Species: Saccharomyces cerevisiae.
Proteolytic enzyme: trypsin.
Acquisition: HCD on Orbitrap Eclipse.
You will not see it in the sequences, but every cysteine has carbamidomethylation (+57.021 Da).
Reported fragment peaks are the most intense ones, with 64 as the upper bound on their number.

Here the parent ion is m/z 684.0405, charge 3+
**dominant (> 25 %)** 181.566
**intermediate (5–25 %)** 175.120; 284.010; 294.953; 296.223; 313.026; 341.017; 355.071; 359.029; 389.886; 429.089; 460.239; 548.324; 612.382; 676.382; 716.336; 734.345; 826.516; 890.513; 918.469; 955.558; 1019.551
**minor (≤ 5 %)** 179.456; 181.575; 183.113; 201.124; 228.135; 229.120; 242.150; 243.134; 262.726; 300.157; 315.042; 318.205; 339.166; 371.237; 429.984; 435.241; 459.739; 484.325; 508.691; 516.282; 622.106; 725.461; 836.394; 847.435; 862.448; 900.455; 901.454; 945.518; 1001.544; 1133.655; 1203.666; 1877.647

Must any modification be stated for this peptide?
Yes. The peptide carries the following: oxidation on M17.

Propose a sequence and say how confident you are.
QVQGSYAIALETLQLLM[+15.9949]R (confidence 0.99)

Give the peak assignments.
y5 (676.382); y7 (890.513); b7 (734.345); y7-CH4SO (826.516); y8 (1019.551); y5-CH4SO (612.382); b9 (918.469); y8-CH4SO (955.558); y4 (548.324); y1 (175.120); b7-H2O (716.336); b9-NH3 (901.454); y10 (1203.666); b2 (228.135); y8-H2O (1001.544); y3 (435.241); y4-CH4SO (484.325); b9-H2O (900.455); b3-NH3 (339.166); b8 (847.435)

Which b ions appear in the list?
b2, b7, b8 and b9.

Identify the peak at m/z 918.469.
Assignment for m/z 918.469: b9, i.e. the first 9 residues (QVQGSYAIA), charge 1+.

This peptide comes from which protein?
Translation initiation factor eIF2B subunit beta (GCD7, P32502), residues 33 to 50.